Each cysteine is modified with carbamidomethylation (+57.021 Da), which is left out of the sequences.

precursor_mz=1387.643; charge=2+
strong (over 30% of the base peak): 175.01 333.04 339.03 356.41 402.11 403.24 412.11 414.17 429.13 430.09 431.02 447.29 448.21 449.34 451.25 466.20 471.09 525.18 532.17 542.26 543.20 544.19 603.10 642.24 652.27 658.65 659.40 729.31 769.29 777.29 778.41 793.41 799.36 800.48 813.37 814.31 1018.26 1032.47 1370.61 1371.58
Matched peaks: 175.01 -> y1 +R | 777.29 -> y6 | 447.29 -> b4 | 659.40 -> b6 +IV | 429.13 -> b4-H2O | 542.26 -> b5-H2O | 543.20 -> b5-NH3 | 642.24 -> b6-NH3 | 769.29 -> b7-H2O | 1370.61 -> b12-H2O | 430.09 -> b4-NH3 or y3-H2O | 544.19 -> b5-NH3 M+1 | 778.41 -> y6 M+1
Matches:
1. QGCTIVQPLDM(+15.99)EVGAGTSHPMTCLR, tentative, 50%
2. QGCTIVQPLDMEVGAGTSHPM(+15.99)TCLR, doubtful, 10%

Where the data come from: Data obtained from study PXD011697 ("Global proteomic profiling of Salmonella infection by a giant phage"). Origin (species): Salmonella phage SPN3US. Sample details: material: cells; medium: M9CA medium with glucose. For digestion, trypsin was used. Recorded on Orbitrap Fusion Lumos. The fragment scans are low resolution (about ±0.5 m/z).